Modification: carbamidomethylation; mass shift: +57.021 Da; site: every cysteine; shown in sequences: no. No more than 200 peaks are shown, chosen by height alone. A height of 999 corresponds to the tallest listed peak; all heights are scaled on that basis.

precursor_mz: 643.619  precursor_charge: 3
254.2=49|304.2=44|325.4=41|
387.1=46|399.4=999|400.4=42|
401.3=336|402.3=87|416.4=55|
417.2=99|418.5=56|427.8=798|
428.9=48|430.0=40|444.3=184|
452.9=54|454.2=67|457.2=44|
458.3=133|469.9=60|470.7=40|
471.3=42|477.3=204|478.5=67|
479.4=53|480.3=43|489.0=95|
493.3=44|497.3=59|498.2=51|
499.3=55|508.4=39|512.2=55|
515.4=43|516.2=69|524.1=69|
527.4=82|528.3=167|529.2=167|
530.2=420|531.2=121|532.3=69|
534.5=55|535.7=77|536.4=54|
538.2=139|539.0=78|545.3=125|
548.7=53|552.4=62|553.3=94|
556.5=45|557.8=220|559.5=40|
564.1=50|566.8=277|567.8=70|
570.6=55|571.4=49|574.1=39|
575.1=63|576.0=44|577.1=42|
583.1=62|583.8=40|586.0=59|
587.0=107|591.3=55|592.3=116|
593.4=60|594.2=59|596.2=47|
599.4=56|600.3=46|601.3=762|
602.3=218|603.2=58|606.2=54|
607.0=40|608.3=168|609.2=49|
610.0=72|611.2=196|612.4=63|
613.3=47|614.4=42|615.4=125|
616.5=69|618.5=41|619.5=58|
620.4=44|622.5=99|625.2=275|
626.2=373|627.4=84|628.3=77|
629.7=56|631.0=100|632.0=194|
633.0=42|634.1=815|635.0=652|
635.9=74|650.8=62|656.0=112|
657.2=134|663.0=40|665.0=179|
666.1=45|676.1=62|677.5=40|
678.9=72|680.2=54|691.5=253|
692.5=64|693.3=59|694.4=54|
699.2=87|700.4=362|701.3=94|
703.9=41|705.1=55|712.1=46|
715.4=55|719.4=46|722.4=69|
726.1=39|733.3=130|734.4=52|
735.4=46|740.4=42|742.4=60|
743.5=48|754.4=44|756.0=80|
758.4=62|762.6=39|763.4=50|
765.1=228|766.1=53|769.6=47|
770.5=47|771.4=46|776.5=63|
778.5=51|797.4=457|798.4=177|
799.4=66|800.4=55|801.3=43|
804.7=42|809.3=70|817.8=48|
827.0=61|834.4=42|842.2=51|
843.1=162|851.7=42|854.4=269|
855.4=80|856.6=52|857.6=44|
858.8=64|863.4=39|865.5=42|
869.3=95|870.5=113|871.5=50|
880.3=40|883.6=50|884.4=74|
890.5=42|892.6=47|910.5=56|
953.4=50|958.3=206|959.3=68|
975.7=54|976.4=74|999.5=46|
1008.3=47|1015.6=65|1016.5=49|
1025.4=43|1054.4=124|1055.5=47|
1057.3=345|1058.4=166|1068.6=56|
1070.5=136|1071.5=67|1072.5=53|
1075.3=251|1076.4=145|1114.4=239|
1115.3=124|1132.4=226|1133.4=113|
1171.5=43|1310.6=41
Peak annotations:
mz,ion
304.2,y2 +ER
401.3,y3 +P
530.2,y4 +E
601.3,y5 +A
797.4,y7 +PV
399.4,y7²⁺
854.4,y8 +G
427.8,y8²⁺
477.3,y9²⁺ +V
843.1,y15²⁺
976.4,b8
489.0,b8²⁺
1075.3,b9 +V
538.2,b9²⁺
1132.4,b10 +G
566.8,b10²⁺
615.4,b11²⁺ +P
665.0,b12²⁺ +V
765.1,b14²⁺ +AE
958.3,b8-H2O
1057.3,b9-H2O
1114.4,b10-H2O
557.8,b10-H2O²⁺
656.0,b12-H2O²⁺
756.0,b14-H2O²⁺
700.4,y6 or b13²⁺
402.3,y3 M+1
531.2,y4 M+1
602.3,y5 M+1
798.4,y7 M+1
855.4,y8 M+1
959.3,b8-H2O M+1
1058.4,b9-H2O M+1
1076.4,b9 M+1
1115.3,b10-H2O M+1
1133.4,b10 M+1
Best candidate: EDCEFHSAVGPVAEPER
Confidence: 99%
Modified residues: only the fixed ones
Elemental formula: C81H121N23O30S
Explained intensity: 42%
Cleavages seen: 9 of 16
Residues whose order the peaks leave open: E1-D2, C3-A8, E16-R17

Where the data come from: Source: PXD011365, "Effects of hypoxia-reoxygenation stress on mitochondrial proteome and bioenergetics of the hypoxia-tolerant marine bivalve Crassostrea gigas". Biological source: Magallana gigas. Recorded for this sample: material: gill mitochondria; extract: phosphoprotein-enriched mitochondrial proteins. Protein digestion was performed with trypsin. MS2 resolution: low (0.5 m/z tolerance).